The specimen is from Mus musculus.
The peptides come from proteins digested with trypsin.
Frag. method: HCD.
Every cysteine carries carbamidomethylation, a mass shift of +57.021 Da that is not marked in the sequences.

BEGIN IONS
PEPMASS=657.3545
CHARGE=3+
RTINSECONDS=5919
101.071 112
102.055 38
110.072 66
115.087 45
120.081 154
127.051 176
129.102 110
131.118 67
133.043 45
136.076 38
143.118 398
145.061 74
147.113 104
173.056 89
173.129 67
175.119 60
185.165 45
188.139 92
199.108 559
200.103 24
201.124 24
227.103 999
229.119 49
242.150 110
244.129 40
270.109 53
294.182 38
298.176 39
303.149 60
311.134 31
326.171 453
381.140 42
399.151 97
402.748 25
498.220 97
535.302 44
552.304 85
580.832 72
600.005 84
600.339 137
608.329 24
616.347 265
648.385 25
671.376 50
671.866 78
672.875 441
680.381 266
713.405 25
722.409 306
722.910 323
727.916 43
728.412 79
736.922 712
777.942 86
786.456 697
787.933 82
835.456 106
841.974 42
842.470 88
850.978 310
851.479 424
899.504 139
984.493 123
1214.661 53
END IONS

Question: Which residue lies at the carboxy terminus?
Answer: K (lysine).

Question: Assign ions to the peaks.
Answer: 101.071 -> Imm-Q, 102.055 -> Imm-E, 129.102 -> y1-18, 145.061 -> a2, 147.113 -> y1, 173.056 -> b2, 270.109 -> b3, 326.171 -> internal-PEV, 381.140 -> b4-18, 399.151 -> b4, 402.748 -> y6^2, 498.220 -> b5, 535.302 -> y4, 580.832 -> y9^2, 600.005 -> y15^3, 600.339 -> y15^3+i, 616.347 -> y10^2, 648.385 -> y5, 671.376 -> y11-18^2, 671.866 -> y11-17^2, 680.381 -> y11^2, 727.916 -> y12-18^2, 728.412 -> y12-17^2, 736.922 -> y12^2, 777.942 -> y13-17^2, 786.456 -> y13^2, 841.974 -> y14-18^2, 842.470 -> y14-17^2, 850.978 -> y14^2, 851.479 -> y14^2+i, 899.504 -> y15^2, 1214.661 -> y10-17

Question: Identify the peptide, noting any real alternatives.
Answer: GDPEVLQAQVERIMTRK
ID confidence: 99%
Could also be: none found